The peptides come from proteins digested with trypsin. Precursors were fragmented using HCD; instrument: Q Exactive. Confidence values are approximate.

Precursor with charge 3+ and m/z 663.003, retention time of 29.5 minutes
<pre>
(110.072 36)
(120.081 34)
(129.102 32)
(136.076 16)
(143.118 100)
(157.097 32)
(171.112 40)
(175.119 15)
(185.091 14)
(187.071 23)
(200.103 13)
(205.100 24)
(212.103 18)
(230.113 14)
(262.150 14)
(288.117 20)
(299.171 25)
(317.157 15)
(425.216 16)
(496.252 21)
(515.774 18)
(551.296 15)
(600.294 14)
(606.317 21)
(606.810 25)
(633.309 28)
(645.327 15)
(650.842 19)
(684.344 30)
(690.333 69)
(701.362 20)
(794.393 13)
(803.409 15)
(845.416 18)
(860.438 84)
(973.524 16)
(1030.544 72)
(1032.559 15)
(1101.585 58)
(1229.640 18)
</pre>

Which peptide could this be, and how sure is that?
{"GLQTGETAQAGLGLGHAYSR": "99%"}

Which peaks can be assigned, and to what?
110.072 (H immonium); 136.076 (Y immonium); 143.118 (a2); 171.112 (b2); 175.119 (y1); 187.071 (GE internal); 200.103 (AQ internal); 212.103 (QT-18 internal); 230.113 (QT internal); 262.150 (y2); 288.117 (TGE internal); 299.171 (b3); 317.157 (y5^2+); 425.216 (y3); 496.252 (y4); 515.774 (y10^2+); 551.296 (y11^2+); 606.317 (y12-18^2+); 606.810 (y12-17^2+); 633.309 (y5); 650.842 (y13^2+); 690.333 (y6); 701.362 (y14^2+); 794.393 (y16^2+); 803.409 (y7); 860.438 (y8); 973.524 (y9); 1030.544 (y10); 1101.585 (y11); 1229.640 (y12)

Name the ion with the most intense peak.
The m/z 143.118 peak is a2, meaning the first 2 residues (GL), charge 1+, minus CO.

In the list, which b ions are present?
b2 and b3.

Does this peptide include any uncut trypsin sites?
None.